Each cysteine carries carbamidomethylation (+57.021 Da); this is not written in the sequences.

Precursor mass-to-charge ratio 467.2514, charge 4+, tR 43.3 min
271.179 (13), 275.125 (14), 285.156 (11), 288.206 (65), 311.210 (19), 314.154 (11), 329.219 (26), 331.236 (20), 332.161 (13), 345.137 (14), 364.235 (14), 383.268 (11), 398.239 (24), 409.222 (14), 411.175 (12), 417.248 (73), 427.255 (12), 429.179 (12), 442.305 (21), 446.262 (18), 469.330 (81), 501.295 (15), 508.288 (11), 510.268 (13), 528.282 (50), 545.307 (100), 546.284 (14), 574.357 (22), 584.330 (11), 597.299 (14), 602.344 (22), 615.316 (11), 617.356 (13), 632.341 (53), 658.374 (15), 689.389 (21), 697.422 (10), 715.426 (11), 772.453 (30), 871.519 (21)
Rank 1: SKILSEEFGWDKDLAK
ID confidence: fairly high
Modified residues: none | Elemental formula: C85H132N20O27 | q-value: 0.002 | Residues whose order the peaks leave open: S1-I3, S5-E6, E7-W10, L14-K16
Fragment assignments:
271.179 13 unknown
275.125 14 unknown
285.156 11 unknown
288.206 65 unknown
311.210 19 b3-H2O
314.154 11 unknown
329.219 26 b3
331.236 20 y3
332.161 13 unknown
345.137 14 unknown
364.235 14 unknown
383.268 11 unknown
398.239 24 unknown
409.222 14 unknown
411.175 12 unknown
417.248 73 unknown
427.255 12 unknown
429.179 12 unknown
442.305 21 b4
446.262 18 y4
469.330 81 unknown
501.295 15 unknown
508.288 11 unknown
510.268 13 unknown
528.282 50 unknown
545.307 100 unknown
546.284 14 unknown
574.357 22 y5
584.330 11 unknown
597.299 14 unknown
602.344 22 unknown
615.316 11 unknown
617.356 13 unknown
632.341 53 unknown
658.374 15 b6
689.389 21 y6
697.422 10 unknown
715.426 11 unknown
772.453 30 unknown
871.519 21 unknown
Another precursor seems to contribute: ILHHTIGVPDFSQELR, charge 4, m/z 466.26; its peaks: y2 288.21, b3 364.24, y3 417.25, b4 501.30, y4 545.31, b5 602.34, y5 632.34, b6 715.43, b7 772.45, b8 871.52

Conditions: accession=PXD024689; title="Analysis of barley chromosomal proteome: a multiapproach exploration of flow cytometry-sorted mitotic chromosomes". The biological material was derived from Hordeum vulgare. The study characterises the proteome of barley mitotic metaphase chromosomes purified by flow cytometric sorting, testing several nuclease-assisted protein extraction and peptide fractionation protocols. Enrichment of chromosomal proteins was assessed against the original root-tip homogenate and the chromosome-depleted fraction. Sample details: strain: Morex. The protease used was trypsin. Instrument | maXis.